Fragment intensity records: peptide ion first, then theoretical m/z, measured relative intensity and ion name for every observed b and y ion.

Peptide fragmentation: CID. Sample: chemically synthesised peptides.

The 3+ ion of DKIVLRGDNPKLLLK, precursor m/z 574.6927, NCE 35
```
* (243.686,13) y4 2+
* (244.129,93) b2
* (260.197,67) y2
* (356.260,27) y6 2+
* (357.213,133) b3
* (373.281,27) y3
* (391.748,27) b7 2+
* (413.281,80) y7 2+
* (449.261,67) b8 2+
* (456.282,53) b4
* (486.365,53) y4
* (499.306,27) y9 2+
* (506.283,40) b9 2+
* (554.809,53) b10 2+
* (614.460,27) y5
* (618.857,40) b11 2+
* (633.898,133) y11 2+
* (675.399,173) b12 2+
* (683.432,746) y12 2+
* (711.513,53) y6
* (725.467,13) b6
* (731.941,160) b13 2+
* (739.974,999) y13 2+
* (782.488,13) b7
* (788.483,533) b14 2+
* (825.556,80) y7
* (897.515,53) b8
* (1011.558,40) b9
```

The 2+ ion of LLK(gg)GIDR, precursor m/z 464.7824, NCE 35
```
* (175.119,170) y1
* (227.175,200) b2
* (290.146,110) y2
* (351.698,599) y5 2+
* (403.230,40) y3
* (408.240,430) y6 2+
* (460.251,370) y4
* (469.313,130) b3
* (526.335,20) b4
* (639.419,70) b5
* (702.389,999) y5
* (754.446,70) b6
* (815.473,60) y6
```

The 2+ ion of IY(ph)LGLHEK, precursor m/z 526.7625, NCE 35
```
* (276.155,20) y2
* (357.121,739) b2
* (389.188,20) b6 2+
* (413.214,60) y3
* (453.710,20) b7 2+
* (470.205,220) b3
* (583.320,230) y5
* (640.311,30) b5
* (696.404,999) y6
* (777.370,50) b6
* (906.412,90) b7
* (939.434,90) y7
```

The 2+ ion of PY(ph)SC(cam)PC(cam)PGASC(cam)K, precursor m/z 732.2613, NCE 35
```
* (307.143,60) y2
* (341.090,320) b2
* (390.162,30) y7 2+
* (394.175,160) y3
* (428.122,110) b3
* (438.689,20) y8 2+
* (465.213,40) y4
* (518.704,50) y9 2+
* (522.234,60) y5
* (588.152,500) b4
* (619.287,989) y6
* (683.735,70) y11 2+
* (685.205,50) b5
* (779.317,70) y7
* (845.236,380) b6
* (876.370,999) y8
* (942.289,20) b7
* (999.310,50) b8
* (1036.401,170) y9
* (1070.347,150) b9
* (1123.433,529) y10
* (1157.379,30) b10
* (1317.410,40) b11
* (1366.463,70) y11
```

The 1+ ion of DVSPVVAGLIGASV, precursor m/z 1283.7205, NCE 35
```
* (597.324,20) b6
* (616.366,50) y7
* (668.361,50) b7
* (687.404,60) y8
* (725.383,40) b8
* (786.472,50) y9
* (838.467,300) b9
* (951.551,699) b10
* (982.593,150) y11
* (1008.572,230) b11
* (1069.625,110) y12
* (1079.609,999) b12
* (1166.642,819) b13
```

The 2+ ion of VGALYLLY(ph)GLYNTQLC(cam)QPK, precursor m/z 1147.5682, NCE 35
```
* (372.224,50) y3
* (504.282,60) b5
* (532.255,210) y4
* (576.279,20) y9 2+
* (617.366,150) b6
* (632.821,30) y10 2+
* (645.339,280) y5
* (661.332,10) y11 2+
* (730.450,180) b7
* (773.397,220) y6
* (782.847,20) y12 2+
* (839.389,20) y13 2+
* (874.445,470) y7
* (895.931,30) y14 2+
* (973.479,599) b8
* (977.463,120) y15 2+
* (988.488,679) y8
* (1030.501,230) b9
* (1034.005,20) y16 2+
* (1069.523,20) y17 2+
* (1151.551,10) y9
* (1264.635,180) y10
* (1306.648,509) b11
* (1321.657,999) y11
* (1420.691,150) b12
* (1521.739,100) b13
* (1564.687,500) y12
* (1649.797,80) b14
* (1677.771,280) y13
* (1762.882,120) b15
* (1790.855,150) y14
* (1922.912,130) b16
* (1953.918,20) y15
```

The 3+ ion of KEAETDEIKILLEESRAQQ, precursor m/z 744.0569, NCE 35
```
* (258.145,20) b2
* (275.135,10) y2
* (329.182,10) b3
* (346.172,10) y3
* (458.225,10) b4
* (502.273,60) y4
* (522.764,10) b9 2+
* (579.306,140) b10 2+
* (589.305,90) y5
* (635.848,100) b11 2+
* (657.872,60) y11 2+
* (674.299,80) b6
* (692.390,80) b12 2+
* (714.414,30) y12 2+
* (718.348,110) y6
* (756.911,40) b13 2+
* (778.936,20) y13 2+
* (803.342,40) b7
* (821.433,90) b14 2+
* (847.390,170) y7
* (864.949,40) b15 2+
* (886.973,40) y15 2+
* (916.426,160) b8
* (942.999,250) b16 2+
* (960.474,160) y8
* (978.518,400) b17 2+
* (987.013,50) y17 2+
* (1042.547,669) b18 2+
* (1044.521,50) b9
* (1051.534,999) y18 2+
* (1073.559,100) y9
* (1157.605,10) b10
* (1186.643,30) y10
```

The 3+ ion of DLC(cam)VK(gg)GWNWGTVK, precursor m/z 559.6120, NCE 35
```
* (202.629,20) y4 2+
* (229.118,130) b2
* (246.181,30) y2
* (352.690,30) y6 2+
* (365.681,40) b5 2+
* (389.149,150) b3
* (394.192,10) b6 2+
* (404.250,80) y4
* (445.730,70) y7 2+
* (474.240,190) y8 2+
* (487.232,60) b7 2+
* (488.217,100) b4
* (544.253,50) b8 2+
* (590.330,130) y5
* (595.309,280) y9 2+
* (637.293,40) b9 2+
* (644.844,360) y10 2+
* (704.373,190) y6
* (716.327,200) b11 2+
* (724.859,999) y11 2+
* (730.355,80) b5
* (781.401,20) y12 2+
* (787.377,90) b6
* (890.452,20) y7
* (947.473,80) y8
* (973.456,10) b7
```